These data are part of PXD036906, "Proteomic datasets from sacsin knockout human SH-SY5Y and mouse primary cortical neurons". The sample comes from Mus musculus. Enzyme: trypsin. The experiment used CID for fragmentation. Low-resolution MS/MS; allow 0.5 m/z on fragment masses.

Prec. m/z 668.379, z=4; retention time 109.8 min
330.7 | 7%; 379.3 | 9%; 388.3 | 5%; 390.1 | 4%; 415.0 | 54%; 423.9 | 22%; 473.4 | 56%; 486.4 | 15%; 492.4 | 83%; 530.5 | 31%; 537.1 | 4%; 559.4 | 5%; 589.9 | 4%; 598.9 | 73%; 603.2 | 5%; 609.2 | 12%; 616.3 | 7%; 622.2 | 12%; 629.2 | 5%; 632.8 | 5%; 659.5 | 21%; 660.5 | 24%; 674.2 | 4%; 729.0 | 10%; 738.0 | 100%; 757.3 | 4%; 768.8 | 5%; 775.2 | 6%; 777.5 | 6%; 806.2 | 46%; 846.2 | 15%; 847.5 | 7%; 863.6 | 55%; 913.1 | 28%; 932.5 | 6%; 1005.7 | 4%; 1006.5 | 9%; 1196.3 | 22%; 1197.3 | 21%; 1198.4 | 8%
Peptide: (+229.16)-LFIATAVDGK(+229.16)PEYFPTISSR
How sure: 99%
Modified residues: a TMT 6/10/11-plex tag on the N-terminus and a TMT 6/10/11-plex tag on K10
Elemental formula: C119[13C]8H198N26[15N]2O34
Calculated mass: 2669.4834 Da
Intensity explained: 53%
Protein: Plexin-A4 (Plxna4, Q80UG2)
Protein positions: 182-201
Species: Mus musculus
Measured neutral mass: 2669.487 Da
Order taken from the database: L1-I3, G9-K10, P11-Y13, P15-R20
Ions assigned: 330.7 -> y6^2 | 1196.3 -> y10 | 598.9 -> y10^2 | 806.2 -> y12^2 | 863.6 -> y13^2 | 913.1 -> y14^2 | 609.2 -> y14^3 | 603.2 -> b3 | 674.2 -> b4 | 775.2 -> b5 | 846.2 -> b6 | 423.9 -> b6^2 | 738.0 -> b10^2 | 932.5 -> b13^2 | 1006.5 -> b14^2 | 757.3 -> b5-H2O | 1197.3 -> y10 M+1